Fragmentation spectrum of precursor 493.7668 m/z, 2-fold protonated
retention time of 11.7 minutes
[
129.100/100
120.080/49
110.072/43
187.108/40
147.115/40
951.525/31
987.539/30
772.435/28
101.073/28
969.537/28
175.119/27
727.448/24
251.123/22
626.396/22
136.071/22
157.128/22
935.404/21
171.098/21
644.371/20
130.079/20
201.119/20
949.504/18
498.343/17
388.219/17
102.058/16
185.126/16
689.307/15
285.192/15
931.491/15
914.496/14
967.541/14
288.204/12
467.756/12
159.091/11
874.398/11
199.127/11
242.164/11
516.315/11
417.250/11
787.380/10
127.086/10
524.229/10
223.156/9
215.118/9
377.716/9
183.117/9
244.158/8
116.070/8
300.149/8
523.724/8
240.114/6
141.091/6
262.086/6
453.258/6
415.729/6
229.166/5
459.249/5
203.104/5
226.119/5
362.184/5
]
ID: DVQQVELR
Match confidence: 0.90
Close rivals: nothing close
Modified residues: none
Mass error: -0.2 ppm
Bonds covered: 6 of 7
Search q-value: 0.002
Precursor neutral mass: 985.519 Da
Peaks accounted for: 175.119 is y1 | 288.204 is y2 | 417.250 is y3 | 516.315 is y4 | 644.371 is y5 | 772.435 is y6 | 377.716 is y6-H2O++ | 187.108 is a2 | 101.073 is imm Q

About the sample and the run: enzyme=trypsin.